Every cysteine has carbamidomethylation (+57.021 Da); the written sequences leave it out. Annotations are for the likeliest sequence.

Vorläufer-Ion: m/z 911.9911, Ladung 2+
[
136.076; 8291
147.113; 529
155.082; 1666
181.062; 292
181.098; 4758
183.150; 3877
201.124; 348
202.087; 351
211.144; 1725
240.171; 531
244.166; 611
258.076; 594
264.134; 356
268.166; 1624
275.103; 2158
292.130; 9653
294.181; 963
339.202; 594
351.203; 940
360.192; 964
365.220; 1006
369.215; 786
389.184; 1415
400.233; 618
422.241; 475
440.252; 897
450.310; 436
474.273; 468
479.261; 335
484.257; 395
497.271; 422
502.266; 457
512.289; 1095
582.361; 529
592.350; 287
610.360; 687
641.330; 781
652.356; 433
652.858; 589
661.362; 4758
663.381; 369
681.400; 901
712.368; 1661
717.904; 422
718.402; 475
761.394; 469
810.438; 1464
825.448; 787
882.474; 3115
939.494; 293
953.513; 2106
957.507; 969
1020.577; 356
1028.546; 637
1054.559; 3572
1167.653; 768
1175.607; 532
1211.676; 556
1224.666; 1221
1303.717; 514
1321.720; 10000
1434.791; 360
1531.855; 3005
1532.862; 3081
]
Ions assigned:
y1	147.113
y2	294.181
y3	365.220
y4	512.289
y5	641.330
y6	712.368
y7	825.448
y8	882.474
y9	953.513
y10	1054.559
y11	1167.653
y12	1224.666
y13	1321.720
y13^2	661.362
y14	1434.791
y14^2	717.904
y15	1531.855
b2	292.130
b3	389.184
b4	502.266
y13-H2O	1303.717
y13-H2O^2	652.356
b2-NH3	275.103
b4-H2O	484.257
a2	264.134
a4	474.273
internal PG	155.082
internal PL-CO	183.150
internal PL	211.144
internal LPG	268.166
internal QPL	339.202
internal PGLT	369.215
internal PGLTA	440.252
internal PGLTAG	497.271
Imm-Y	136.076
y13-H2O^2+i	652.858
y14^2+i	718.402
y15+i	1532.862
Possible sequences: {"YQPLPGLTAGLAEFAFK": "99%"}
Theoretical neutral mass: 1821.9665 Da | Precursor error: +0.6 ppm | Bond coverage: 15 of 16 | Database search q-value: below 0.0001 | Measured neutral mass: 1821.968 Da

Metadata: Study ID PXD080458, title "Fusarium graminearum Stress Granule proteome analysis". Material from Fusarium graminearum was analysed. Proteins were cut into peptides with trypsin. MS/MS acquired on Q Exactive.